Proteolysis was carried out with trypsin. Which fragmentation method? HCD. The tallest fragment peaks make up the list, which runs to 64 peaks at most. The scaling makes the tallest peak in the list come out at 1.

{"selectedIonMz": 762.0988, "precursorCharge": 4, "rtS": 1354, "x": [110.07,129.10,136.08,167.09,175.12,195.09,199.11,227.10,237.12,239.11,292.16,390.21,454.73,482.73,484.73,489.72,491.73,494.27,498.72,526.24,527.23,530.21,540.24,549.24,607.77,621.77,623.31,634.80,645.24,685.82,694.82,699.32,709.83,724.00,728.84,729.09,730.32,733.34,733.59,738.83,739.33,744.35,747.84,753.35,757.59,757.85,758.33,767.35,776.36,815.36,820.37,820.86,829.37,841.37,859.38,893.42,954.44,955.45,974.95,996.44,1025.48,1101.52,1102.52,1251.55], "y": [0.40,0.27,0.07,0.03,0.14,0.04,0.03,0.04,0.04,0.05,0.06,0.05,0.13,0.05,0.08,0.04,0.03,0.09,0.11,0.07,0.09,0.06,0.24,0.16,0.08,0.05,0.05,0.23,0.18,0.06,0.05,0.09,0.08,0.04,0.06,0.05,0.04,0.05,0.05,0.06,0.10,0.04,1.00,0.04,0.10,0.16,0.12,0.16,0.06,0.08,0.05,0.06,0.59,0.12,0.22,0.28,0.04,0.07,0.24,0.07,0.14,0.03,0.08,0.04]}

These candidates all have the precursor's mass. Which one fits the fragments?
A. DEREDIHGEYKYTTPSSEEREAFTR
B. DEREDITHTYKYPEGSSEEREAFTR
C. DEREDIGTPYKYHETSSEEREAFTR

B = DEREDITHTYKYPEGSSEEREAFTR. Counting the matched b and y ions gives 8 for A, 21 for B and 10 for C.

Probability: 0.99
Annotated peaks:
110.07  imm H
136.08  imm Y
175.12  y1
199.11  int PE-CO
227.10  int PE
239.11  int TH
292.16  int YK
390.21  y6(2+)
454.73  y7(2+)
489.72  b8-H2O(2+)
494.27  y4
498.72  b8(2+)
530.21  b4
540.24  b9-H2O(2+)
549.24  b9(2+)
621.77  b10-H2O(2+)
623.31  y5
634.80  y11(2+)
645.24  b5
685.82  b11-H2O(2+)
694.82  b11(2+)
699.32  y12(2+)
733.34  y24(4+)
733.59  y24(4+) 13C
738.83  y13-H2O(2+)
739.33  y13-NH3(2+)
747.84  y13(2+)
757.59  parent-H2O(4+)
757.85  parent-NH3(4+)
758.33  b6
767.35  b12-H2O(2+)
776.36  b12(2+)
820.37  y14-H2O(2+)
820.86  y14-NH3(2+)
829.37  y14(2+)
841.37  b7-H2O
859.38  b7
893.42  y15(2+)
974.95  y16(2+)
996.44  b8
1025.48  y17(2+)
1251.55  y11-NH3